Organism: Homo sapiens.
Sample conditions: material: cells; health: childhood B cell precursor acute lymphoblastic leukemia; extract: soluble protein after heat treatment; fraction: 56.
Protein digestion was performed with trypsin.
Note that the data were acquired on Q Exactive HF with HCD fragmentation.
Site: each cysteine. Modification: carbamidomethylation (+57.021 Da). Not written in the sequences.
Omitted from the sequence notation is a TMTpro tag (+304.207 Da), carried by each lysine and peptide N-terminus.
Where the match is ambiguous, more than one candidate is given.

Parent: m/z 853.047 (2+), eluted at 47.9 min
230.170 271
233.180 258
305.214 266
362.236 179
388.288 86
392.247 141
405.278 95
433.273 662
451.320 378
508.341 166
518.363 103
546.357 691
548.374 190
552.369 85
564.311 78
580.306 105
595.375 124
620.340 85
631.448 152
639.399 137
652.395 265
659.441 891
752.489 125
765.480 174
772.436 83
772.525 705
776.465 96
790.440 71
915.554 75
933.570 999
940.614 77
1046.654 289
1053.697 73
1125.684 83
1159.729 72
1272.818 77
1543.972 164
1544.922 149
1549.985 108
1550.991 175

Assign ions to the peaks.
  451.320 y1
  508.341 y2
  595.375 y3
  652.395 y4
  765.480 y5
  933.570 y7
  1046.654 y8
  1159.729 y9
  1272.818 y10
  433.273 b1
  546.357 b2
  659.441 b3
  772.525 b4
  940.614 b6
  1053.697 b7
  915.554 y7-H2O
  405.278 a1
  518.363 a2
  631.448 a3
  305.214 cleaved tag

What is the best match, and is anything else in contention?
QLILPALGSGK, probability 0.99

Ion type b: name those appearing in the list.
b1, b2, b3, b4, b6 and b7.